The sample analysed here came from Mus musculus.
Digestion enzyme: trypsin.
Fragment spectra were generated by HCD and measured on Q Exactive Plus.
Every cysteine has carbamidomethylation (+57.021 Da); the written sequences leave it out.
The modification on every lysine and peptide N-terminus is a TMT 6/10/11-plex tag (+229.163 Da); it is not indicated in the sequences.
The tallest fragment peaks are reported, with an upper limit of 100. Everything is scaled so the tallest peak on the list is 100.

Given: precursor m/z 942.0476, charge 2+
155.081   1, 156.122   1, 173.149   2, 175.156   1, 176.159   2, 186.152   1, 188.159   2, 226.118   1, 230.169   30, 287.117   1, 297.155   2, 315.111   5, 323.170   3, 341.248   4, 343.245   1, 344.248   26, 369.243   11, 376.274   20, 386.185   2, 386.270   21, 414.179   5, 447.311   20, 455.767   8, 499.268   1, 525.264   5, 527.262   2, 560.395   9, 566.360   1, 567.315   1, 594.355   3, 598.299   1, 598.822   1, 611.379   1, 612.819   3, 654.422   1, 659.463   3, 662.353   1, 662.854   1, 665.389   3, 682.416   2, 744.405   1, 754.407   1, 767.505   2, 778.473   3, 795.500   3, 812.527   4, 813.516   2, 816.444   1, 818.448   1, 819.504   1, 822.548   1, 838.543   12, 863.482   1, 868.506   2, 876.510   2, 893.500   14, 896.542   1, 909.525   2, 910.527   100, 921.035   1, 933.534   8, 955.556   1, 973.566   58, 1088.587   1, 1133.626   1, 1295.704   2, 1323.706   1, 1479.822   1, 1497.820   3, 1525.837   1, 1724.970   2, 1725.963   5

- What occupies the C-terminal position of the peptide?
  Lysine, K.

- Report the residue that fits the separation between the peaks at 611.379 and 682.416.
  The step is 71.037; alanine (A) has residue mass 71.037 and matches it.

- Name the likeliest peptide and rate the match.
  RPGAALDPGCVIAK
Confidence: 99%

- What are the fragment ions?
  155.081 internal PG
226.118 internal PGA
230.169 tag ion
297.155 internal PGAA
315.111 internal PGC
376.274 y1
386.270 b1
414.179 internal PGCV
447.311 y2
455.767 b7^2+
525.264 internal PGAALD
527.262 internal PGCVI
560.395 y3
594.355 b4-17
598.299 internal PGCVIA
611.379 b4
612.819 b10^2+
654.422 a5
659.463 y4
662.353 b11^2+
662.854 b11^2+ 13C
665.389 b5-17
682.416 b5
754.407 b13^2+
767.505 a6
778.473 b6-17
795.500 b6
876.510 y6
893.500 b7-17
910.527 b7
933.534 p-17^2+
973.566 y7
1088.587 y8
1295.704 a11
1323.706 b11
1479.822 y13-18
1497.820 y13

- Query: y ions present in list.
  y1, y2, y3, y4, y6, y7, y8 and y13.

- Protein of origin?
  Acetyl-CoA carboxylase 1 (Acaca, Q5SWU9), residues 803 to 816.

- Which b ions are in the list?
  b1, b4, b5, b6, b7, b10, b11 and b13.